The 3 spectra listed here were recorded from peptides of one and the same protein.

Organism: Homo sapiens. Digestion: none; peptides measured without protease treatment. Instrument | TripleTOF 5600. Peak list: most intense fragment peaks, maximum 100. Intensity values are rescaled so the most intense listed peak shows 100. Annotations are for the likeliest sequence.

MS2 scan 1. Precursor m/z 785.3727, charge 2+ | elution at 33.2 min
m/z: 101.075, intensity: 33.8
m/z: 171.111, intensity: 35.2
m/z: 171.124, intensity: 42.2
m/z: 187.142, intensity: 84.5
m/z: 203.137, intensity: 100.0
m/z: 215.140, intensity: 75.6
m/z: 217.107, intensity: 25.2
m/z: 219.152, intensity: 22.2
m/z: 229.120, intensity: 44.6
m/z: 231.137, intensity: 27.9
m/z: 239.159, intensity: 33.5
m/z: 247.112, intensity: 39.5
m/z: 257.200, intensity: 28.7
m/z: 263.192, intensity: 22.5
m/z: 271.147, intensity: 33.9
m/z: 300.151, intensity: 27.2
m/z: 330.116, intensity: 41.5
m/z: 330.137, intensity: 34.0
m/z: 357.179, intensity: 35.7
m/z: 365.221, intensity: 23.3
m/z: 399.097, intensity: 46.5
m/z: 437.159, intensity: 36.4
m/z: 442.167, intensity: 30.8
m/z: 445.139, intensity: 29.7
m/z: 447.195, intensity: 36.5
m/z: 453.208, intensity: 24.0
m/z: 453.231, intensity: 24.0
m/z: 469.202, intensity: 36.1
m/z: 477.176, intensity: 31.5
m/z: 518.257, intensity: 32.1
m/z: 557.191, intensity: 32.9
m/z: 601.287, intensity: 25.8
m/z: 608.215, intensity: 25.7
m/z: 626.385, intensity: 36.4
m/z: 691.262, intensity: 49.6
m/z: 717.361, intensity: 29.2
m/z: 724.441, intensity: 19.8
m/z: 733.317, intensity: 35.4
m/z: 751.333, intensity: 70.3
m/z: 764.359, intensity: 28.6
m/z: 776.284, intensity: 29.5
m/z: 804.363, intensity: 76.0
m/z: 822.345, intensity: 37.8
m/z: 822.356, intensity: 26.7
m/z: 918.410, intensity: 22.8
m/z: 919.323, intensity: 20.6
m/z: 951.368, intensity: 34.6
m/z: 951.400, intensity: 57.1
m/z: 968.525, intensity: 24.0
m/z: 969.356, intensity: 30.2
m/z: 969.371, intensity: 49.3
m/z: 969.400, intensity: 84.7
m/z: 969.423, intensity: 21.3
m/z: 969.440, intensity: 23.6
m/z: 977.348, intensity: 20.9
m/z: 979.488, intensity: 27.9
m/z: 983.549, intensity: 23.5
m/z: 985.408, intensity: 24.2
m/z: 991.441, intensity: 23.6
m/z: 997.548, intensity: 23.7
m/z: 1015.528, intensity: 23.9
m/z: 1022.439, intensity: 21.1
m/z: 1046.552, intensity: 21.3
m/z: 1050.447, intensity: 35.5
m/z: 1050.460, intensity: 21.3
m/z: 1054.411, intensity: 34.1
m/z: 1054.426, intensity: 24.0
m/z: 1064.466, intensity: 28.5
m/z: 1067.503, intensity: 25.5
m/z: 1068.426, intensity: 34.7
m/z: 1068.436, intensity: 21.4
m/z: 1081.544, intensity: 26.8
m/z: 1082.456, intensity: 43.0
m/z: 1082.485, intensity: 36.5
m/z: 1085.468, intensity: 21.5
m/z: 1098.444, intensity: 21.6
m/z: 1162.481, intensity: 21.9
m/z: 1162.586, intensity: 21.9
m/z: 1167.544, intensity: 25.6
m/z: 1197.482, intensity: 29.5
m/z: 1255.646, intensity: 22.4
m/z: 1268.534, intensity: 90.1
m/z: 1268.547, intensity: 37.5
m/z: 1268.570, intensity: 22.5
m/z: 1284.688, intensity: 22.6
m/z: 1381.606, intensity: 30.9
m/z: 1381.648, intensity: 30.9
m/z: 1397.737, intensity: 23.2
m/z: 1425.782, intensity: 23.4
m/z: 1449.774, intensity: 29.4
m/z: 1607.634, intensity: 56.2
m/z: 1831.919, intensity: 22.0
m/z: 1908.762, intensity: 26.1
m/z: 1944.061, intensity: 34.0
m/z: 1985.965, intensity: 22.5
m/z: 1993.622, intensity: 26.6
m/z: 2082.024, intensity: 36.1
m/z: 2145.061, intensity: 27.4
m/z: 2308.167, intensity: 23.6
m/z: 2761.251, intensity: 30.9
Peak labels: 203.14: y2; 215.14: b2; 822.36: b7; 969.40: b8; 1068.44: b9; 1197.48: b10; 1268.53: b11; 733.32: b6-18; 951.37: b8-18; 1050.45: b9-18; 187.14: a2
Peptide: TIYDEEAM(+15.99)VEAVAL (confidence 99%)

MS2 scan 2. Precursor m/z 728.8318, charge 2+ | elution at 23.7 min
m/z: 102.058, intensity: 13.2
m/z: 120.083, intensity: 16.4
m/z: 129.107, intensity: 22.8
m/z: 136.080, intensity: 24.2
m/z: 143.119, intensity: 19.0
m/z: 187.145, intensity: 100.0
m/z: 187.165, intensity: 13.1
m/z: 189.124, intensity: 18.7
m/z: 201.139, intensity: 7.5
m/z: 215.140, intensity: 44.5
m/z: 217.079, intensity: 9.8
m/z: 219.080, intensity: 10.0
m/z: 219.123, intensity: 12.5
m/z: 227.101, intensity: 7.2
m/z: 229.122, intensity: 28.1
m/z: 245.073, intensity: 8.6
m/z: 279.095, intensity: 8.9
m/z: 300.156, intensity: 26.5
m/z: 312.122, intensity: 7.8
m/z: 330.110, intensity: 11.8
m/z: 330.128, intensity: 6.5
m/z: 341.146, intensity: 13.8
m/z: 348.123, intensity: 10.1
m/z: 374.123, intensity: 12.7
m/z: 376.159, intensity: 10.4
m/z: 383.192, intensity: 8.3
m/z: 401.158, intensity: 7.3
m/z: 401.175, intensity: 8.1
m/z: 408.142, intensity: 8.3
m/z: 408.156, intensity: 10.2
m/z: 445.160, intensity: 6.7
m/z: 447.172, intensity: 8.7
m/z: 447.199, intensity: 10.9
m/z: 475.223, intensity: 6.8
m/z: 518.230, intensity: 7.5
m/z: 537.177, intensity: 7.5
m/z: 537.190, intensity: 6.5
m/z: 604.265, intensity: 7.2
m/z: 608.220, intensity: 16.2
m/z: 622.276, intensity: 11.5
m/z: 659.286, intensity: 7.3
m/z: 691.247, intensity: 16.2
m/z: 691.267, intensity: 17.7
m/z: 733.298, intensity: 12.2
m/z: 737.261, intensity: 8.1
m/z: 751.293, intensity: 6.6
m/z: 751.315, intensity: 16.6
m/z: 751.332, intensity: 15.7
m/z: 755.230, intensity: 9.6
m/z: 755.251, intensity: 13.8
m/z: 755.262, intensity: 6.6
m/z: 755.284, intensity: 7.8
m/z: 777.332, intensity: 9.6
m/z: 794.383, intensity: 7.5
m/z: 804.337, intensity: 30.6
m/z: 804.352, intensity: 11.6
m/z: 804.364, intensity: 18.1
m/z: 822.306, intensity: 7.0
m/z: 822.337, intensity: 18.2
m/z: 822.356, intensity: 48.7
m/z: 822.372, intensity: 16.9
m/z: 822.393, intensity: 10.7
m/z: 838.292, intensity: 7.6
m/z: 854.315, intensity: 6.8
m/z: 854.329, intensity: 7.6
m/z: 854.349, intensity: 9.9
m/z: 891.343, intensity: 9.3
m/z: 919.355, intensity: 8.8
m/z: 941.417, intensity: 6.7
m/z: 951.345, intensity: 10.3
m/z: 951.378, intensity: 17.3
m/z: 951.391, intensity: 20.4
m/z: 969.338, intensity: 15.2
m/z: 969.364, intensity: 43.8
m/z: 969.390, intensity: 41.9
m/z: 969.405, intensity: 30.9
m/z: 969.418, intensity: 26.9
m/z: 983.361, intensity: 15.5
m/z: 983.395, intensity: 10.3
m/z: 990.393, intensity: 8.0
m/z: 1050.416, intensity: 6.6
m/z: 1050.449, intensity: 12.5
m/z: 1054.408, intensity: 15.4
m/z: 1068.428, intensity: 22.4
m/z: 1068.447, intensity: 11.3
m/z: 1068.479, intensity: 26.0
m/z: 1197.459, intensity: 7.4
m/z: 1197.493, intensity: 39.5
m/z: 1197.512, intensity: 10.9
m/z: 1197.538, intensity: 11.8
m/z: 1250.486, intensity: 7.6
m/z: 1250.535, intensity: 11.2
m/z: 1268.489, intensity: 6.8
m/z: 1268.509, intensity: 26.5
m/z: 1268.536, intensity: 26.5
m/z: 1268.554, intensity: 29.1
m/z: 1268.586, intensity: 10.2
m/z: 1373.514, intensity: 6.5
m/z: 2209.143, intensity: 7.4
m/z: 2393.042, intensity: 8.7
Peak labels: 189.12: y2; 215.14: b2; 622.28: b5; 751.32: b6; 822.36: b7; 969.39: b8; 1068.45: b9; 1197.49: b10; 1268.54: b11; 475.22: b4-18; 604.27: b5-18; 733.30: b6-18; 804.34: b7-18; 951.38: b8-18; 1050.45: b9-18; 1250.54: b11-18; 187.15: a2; 300.16: internal VEA; 312.12: internal EEA-18; 330.11: internal EAM(+15.99)-18; 330.13: internal EEA; 348.12: internal EAM(+15.99); 374.12: internal DEE; 408.14: internal YDE; 445.16: internal DEEA
Peptide: TIYDEEAM(+15.99)VEAVA (confidence 99%)

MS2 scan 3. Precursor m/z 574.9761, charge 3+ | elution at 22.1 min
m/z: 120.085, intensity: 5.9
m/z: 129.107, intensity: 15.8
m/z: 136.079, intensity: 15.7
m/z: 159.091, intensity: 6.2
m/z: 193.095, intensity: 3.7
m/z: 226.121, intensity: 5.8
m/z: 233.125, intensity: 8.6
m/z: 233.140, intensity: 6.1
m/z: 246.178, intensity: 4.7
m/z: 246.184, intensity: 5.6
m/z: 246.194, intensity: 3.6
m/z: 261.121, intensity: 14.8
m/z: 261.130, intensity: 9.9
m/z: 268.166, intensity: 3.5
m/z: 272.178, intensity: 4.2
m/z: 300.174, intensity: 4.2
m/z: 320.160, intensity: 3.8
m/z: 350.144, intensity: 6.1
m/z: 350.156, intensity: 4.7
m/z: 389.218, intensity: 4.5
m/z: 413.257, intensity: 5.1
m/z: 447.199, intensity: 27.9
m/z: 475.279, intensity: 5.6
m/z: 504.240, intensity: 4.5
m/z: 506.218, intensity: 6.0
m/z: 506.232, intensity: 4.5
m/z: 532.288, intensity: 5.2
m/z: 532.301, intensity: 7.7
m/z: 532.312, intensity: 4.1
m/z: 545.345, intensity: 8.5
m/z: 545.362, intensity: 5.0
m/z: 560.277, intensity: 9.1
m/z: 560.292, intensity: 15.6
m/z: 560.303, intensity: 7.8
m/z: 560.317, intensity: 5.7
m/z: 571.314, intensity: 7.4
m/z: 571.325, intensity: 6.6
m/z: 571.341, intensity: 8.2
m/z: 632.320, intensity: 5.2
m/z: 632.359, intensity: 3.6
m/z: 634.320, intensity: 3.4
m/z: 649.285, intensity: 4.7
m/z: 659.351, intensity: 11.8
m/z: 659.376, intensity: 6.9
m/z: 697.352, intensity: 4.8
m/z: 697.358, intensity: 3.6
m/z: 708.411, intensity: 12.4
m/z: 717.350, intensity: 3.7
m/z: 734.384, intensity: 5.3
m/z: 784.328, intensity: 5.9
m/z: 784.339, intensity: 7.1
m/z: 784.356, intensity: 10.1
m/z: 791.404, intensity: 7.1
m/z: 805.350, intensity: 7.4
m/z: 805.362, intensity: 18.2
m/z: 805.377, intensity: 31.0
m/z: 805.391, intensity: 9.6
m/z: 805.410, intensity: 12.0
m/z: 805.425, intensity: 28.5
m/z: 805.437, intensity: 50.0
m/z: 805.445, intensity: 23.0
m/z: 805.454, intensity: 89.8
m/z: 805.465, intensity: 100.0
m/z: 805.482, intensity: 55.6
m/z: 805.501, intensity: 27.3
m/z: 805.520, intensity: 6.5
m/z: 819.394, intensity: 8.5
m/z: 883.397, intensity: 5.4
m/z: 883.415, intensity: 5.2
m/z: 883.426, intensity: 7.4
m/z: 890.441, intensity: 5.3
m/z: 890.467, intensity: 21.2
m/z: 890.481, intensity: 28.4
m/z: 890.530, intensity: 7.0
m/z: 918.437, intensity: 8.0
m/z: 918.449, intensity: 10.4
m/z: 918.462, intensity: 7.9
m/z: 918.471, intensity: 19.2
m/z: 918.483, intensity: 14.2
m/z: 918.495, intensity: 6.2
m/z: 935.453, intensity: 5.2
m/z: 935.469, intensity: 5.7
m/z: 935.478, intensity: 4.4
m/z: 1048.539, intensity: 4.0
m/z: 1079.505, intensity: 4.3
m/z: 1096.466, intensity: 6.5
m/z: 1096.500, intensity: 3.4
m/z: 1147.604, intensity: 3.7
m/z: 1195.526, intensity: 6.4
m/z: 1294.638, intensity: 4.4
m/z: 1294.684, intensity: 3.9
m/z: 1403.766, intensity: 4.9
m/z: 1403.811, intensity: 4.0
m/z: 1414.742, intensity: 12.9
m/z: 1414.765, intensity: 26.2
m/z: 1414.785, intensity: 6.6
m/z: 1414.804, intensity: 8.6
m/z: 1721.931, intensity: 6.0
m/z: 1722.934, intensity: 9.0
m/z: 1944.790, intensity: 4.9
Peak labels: 246.18: y2; 545.35: y4; 708.41: y5; 805.47: y6; 1403.77: y12; 320.16: b3; 506.22: b5; 634.32: b6; 805.38: b8; 918.47: b9; 1722.93: p; 159.09: imm(W)
Peptide: VGYGEKNGIPYWIVK (confidence 99%)

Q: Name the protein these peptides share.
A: Pro-cathepsin H (CTSH, P09668).

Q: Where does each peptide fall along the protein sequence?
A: TIYDEEAMVEAVA (232-244), TIYDEEAMVEAVAL (232-245), VGYGEKNGIPYWIVK (286-300).

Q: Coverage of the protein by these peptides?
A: The covered part amounts to 29 of 335 residues (9%).